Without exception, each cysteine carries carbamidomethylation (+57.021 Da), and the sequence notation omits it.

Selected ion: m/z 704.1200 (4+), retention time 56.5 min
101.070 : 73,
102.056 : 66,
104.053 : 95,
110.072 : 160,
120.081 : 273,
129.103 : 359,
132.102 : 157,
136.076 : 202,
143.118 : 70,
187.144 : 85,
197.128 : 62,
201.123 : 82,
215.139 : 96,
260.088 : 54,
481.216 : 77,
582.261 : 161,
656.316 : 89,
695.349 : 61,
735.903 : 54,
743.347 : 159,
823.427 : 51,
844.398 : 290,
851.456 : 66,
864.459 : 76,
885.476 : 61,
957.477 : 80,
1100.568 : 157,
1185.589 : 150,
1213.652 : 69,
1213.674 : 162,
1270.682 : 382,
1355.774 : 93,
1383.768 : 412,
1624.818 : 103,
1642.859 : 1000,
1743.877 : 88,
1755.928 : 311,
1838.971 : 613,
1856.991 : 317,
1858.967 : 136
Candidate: MKNLREISQLGISGDITLTSANHAMI (90%)
Modifications: none | Elemental formula: C119H205N35O39S2 | Calculated monoisotopic mass: 2812.4575 Da | Matched intensity: 73% | Backbone bonds with an ion: 12 of 25 | From protein: Galectin-3 (Lgals3, P16110) | Organism: Mus musculus | Neutral mass: 2812.451 Da
Interpreted peaks: {"1642.86": "b15", "1838.97": "b17-H2O", "1383.77": "b12", "1270.68": "b11", "1856.99": "b17", "1755.93": "b16", "844.40": "y8", "1213.67": "b10", "110.07": "imm H", "743.35": "y7", "132.10": "y1", "1100.57": "b9", "1624.82": "b15-H2O", "215.14": "int IT", "104.05": "imm M", "1355.77": "a12", "656.32": "y6", "187.14": "int IT-CO", "201.12": "int IS", "957.48": "y9", "101.07": "imm Q", "102.06": "imm E", "197.13": "int IT-H2O", "735.90": "b13++", "260.09": "int SGD"}

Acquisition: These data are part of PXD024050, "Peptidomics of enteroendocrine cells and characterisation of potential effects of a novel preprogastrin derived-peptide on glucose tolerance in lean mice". The sample was sourced from Mus musculus. The peptides come from proteins digested with trypsin. The mass spectrometer was Q Exactive.